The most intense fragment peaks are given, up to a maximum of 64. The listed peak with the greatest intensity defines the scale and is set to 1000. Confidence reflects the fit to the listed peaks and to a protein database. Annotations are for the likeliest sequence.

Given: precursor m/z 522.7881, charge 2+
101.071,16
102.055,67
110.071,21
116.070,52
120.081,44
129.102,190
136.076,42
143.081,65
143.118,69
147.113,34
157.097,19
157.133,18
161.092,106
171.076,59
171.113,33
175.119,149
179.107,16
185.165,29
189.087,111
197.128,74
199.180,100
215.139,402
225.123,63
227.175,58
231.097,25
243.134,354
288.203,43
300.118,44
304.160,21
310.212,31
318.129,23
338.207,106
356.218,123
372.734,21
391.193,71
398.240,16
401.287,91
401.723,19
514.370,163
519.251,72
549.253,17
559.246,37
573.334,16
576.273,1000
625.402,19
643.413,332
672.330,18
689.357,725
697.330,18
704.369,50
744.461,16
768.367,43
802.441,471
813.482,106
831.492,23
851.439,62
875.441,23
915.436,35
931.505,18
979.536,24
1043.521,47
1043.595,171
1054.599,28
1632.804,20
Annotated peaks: 175.119 is y1, 304.160 is y2, 391.193 is y3, 519.251 is y4, 576.273 is y5, 689.357 is y6, 802.441 is y7, 401.723 is y7++, 243.134 is b2, 356.218 is b3, 559.246 is y5-NH3, 672.330 is y6-NH3, 225.123 is b2-H2O, 338.207 is b3-H2O, 102.055 is a1, 215.139 is a2, 143.118 is LG-CO internal, 171.113 is LG internal, 199.180 is LL-CO internal, 227.175 is LL internal, 101.071 is imm Q
Leading candidate: ELLLGQSER
Confidence: 99%
Could also be: n/a
Molecular formula: C44H77N13O16 | Theoretical neutral mass: 1043.5611 Da | Precursor mass error: +0.5 ppm | Matched intensity: 62% | Cleavages seen: 7 of 8 | Residues the ladder does not order: E1-L2

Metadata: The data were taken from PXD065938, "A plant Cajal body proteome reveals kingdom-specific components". The origin of the sample is Nicotiana benthamiana. The sample was digested using trypsin. Fragments with a clear isotope pattern were recalculated as singly charged ions.